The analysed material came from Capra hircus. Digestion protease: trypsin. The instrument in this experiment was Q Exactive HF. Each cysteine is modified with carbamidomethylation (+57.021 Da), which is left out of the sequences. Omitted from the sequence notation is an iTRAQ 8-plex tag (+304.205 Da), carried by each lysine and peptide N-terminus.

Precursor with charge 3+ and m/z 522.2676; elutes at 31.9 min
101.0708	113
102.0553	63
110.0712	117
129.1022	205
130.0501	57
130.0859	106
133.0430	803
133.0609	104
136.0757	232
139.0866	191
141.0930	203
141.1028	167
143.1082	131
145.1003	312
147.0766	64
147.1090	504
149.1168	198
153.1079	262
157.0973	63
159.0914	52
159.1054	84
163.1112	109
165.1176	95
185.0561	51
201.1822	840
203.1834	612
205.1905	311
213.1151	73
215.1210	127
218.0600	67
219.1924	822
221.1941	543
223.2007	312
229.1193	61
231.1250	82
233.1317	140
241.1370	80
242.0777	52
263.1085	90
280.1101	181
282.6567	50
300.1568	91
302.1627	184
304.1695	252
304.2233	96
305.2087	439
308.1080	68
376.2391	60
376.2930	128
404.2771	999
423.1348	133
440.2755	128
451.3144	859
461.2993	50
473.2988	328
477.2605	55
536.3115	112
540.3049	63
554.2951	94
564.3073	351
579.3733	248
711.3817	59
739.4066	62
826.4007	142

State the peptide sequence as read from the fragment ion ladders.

With a charge of 3+, the precursor at m/z 522.2676 amounts to 1563.781 Da as a neutral molecule.

y ions: C-terminus first, starting mass water plus a proton (19.018):
y1 451.3144: +432.2966 = K(+304.21)
y? 579.3733: +128.0589 = possibly Q, or A + G (order not shown)
y? 739.4066: +160.0333 = C(+57.02)
From the end of the y ladder to the whole peptide (MH+): 825.38 = a gap that this step does not resolve

Series: b; read from: N-terminus; start: a proton (1.007):
b1 404.2771: +403.2698 = V with the terminal +304.21
b2 564.3073: +160.0302 = C(+57.02)
b3 711.3817: +147.0744 = F
b4 826.4007: +115.0190 = D

The steps fix VCFDC{128.0589}K, where a mass stands for residues that they leave open.

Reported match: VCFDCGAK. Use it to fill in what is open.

128.0589 Da is GA, whose residues add up to 128.059.
Whole peptide: calculated 1563.800 Da, measured 1563.781.

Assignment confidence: 0.90
Marked peaks: imm. C(cam) = 133.04 | intact tag = 305.21 | b1 = 404.28 | y1 = 451.31 | a2 = 536.31 | b2 = 564.31 | y3 = 579.37 | b3 = 711.38 | y4 = 739.41 | b4 = 826.40